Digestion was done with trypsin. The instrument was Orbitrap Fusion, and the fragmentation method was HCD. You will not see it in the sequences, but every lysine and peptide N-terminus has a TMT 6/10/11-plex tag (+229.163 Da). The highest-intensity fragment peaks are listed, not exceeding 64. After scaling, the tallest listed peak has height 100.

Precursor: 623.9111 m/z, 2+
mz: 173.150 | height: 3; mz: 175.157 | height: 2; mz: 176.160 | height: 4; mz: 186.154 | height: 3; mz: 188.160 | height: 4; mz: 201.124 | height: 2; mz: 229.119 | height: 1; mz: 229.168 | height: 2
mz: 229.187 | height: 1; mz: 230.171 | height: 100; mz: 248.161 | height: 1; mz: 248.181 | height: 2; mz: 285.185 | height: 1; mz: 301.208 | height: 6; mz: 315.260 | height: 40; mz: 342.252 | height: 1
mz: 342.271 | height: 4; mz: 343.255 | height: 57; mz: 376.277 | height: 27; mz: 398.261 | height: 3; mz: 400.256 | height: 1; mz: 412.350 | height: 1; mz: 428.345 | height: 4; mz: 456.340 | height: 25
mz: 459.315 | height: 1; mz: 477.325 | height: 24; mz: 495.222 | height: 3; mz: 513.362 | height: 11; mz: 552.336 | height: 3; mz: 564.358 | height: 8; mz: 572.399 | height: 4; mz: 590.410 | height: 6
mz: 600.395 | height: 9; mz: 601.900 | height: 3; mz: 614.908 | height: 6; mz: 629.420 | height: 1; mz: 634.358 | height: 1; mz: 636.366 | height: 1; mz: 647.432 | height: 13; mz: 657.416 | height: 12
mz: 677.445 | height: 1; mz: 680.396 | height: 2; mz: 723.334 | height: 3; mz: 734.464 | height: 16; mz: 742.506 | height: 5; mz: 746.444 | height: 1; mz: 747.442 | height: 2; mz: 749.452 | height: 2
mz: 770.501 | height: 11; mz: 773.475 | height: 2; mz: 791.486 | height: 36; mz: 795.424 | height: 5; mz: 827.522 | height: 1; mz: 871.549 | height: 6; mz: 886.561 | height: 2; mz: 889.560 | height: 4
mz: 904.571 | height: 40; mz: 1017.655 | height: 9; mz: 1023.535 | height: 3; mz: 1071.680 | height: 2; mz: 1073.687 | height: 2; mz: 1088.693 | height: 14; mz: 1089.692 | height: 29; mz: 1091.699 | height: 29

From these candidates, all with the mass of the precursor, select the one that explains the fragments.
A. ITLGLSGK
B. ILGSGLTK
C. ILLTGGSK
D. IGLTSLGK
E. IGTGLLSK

B.

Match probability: 99%
Peak annotations: {"intact tag": 230.171, "b1": 343.255, "a1": 315.260, "y7": 904.571, "y6": 791.486, "y1": 376.277, "b2": 456.340, "y2": 477.325, "y5": 734.464, "y4": 647.432, "b5": 657.416, "b3": 513.362, "b6": 770.501, "b4": 600.395, "b7": 871.549, "y3": 590.410, "precursor-18^2": 614.908, "a6": 742.506, "y3-18": 572.399, "a2": 428.345, "y7-18": 886.561, "y6-18": 773.475, "y2-18": 459.315, "y4-18": 629.420}